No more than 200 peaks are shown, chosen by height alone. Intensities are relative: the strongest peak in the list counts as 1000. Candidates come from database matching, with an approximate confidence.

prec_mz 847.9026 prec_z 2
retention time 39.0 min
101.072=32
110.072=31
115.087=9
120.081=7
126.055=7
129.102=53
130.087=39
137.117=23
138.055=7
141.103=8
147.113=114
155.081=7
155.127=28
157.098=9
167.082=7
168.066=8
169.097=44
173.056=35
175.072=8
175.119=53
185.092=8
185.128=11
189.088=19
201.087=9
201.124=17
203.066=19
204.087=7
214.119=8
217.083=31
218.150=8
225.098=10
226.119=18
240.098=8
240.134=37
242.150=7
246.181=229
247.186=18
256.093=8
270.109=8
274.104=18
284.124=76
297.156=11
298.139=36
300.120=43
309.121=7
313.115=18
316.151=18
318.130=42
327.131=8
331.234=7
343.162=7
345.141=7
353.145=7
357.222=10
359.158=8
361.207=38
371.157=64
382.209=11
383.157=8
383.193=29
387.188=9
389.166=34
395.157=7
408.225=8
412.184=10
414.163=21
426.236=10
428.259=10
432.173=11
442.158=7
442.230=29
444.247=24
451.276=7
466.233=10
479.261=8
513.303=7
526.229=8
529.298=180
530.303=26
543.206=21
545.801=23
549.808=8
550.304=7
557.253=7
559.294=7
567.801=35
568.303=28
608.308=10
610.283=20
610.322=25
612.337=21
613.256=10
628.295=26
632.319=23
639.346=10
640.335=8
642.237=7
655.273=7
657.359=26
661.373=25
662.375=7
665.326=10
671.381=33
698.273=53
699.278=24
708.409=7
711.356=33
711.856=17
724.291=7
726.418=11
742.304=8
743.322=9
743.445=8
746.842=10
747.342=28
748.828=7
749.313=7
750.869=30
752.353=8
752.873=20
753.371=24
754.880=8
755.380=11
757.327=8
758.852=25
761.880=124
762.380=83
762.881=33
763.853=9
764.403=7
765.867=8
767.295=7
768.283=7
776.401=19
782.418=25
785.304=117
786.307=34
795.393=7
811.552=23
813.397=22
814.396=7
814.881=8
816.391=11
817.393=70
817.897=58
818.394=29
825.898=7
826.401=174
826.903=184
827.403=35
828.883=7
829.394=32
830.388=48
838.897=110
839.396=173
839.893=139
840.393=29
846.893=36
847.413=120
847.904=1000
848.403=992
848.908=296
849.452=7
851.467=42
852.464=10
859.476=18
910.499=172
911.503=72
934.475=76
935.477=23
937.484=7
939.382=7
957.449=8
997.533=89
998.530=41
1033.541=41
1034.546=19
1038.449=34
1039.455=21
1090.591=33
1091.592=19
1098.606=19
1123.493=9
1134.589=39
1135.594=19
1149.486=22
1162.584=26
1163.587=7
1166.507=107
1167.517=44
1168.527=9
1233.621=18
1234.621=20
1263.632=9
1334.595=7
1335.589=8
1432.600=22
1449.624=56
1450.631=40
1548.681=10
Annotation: 147.113 is y1 +K, 246.181 is y2 +V, 361.207 is y3 +D, 529.298 is y5 +PA, 657.359 is y6 +Q, 910.499 is y9 +PGV, 997.533 is y10 +S, 1134.589 is y11 +H, 567.801 is y11 2+, 1263.632 is y12 +E, 632.319 is y12 2+, 711.356 is y14 2+ +GT, 761.880 is y15 2+ +T, 173.056 is b1 +[Carbamyl]-E, 274.104 is b2 +T, 432.173 is b4 +GT, 698.273 is b6 +EH, 785.304 is b7 +S, 939.382 is b9 +PG, 1038.449 is b10 +V, 1166.507 is b11 +Q, 1334.595 is b13 +PA, 1449.624 is b14 +D, 1548.681 is b15 +V, 129.102 is y1-H2O, 130.087 is y1-NH3, 639.346 is y6-H2O, 640.335 is y6-NH3, 752.873 is y15-H2O 2+, 753.371 is y15-NH3 2+, 256.093 is b2-H2O, 313.115 is b3-H2O, 414.163 is b4-H2O, 543.206 is b5-H2O, 767.295 is b7-H2O, 1149.486 is b11-NH3, 1432.600 is b14-NH3, 838.897 is prec-H2O 2+, 839.396 is prec-NH3 2+, 847.904 is prec 2+, 141.103 is int. PA-CO, 155.081 is int. PG, 157.098 is int. GV, 167.082 is int. SP-H2O, 169.097 is int. PA, 185.092 is int. SP, 225.098 is int. HS, 226.119 is int. QP, 284.124 is int. PAD, 297.156 is int. QPA, 382.209 is int. PGVQ, 383.193 is int. PADV, 389.166 is int. TGTE, 412.184 is int. QPAD, 479.261 is int. PGVQP, 101.072 is Q immonium, 110.072 is H immonium, 247.186 is y2 M+1, 530.303 is y5 M+1, 568.303 is y11 2+ M+1, 699.278 is b6 M+1, 711.856 is y14 2+ M+1, 762.380 is y15 2+ M+1, 762.881 is y15 2+ M+2, 786.307 is b7 M+1, 839.893 is prec-NH3 2+ M+1, 840.393 is prec-NH3 2+ M+2, 848.403 is prec 2+ M+1, 848.908 is prec 2+ M+2, 911.503 is y9 M+1, 998.530 is y10 M+1, 1039.455 is b10 M+1, 1135.594 is y11 M+1, 1167.517 is b11 M+1, 1168.527 is b11 M+2, 1335.589 is b13 M+1, 1450.631 is b14 M+1
Peptide call: [Carbamyl]-ETGTEHSPGVQPADVK (almost certain)
PTMs: carbamylation on the N-terminus | Molecular formula: C70H111N21O28 | Mass error: -0.1 ppm | Intensity explained: 68%

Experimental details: The sample is from Homo sapiens. SILAC-labelled rho0 and 143B.TK- cells mixed; proteome analysed unfractionated or pH-fractionated; peptides fractionated and TiO2-enriched for phosphopeptides; ubiquitin remnant enrichment; shotgun LC-MS/MS on Q Exactive. Recorded for this sample: material: cells; strain: 143B.TK- and its rho0 derivative (mixed); method: SILAC labelling, Q Exactive; silac mix: rho0 cells versus parental 143B.TK- cells. Cleaved with trypsin. Fragmentation mode: HCD.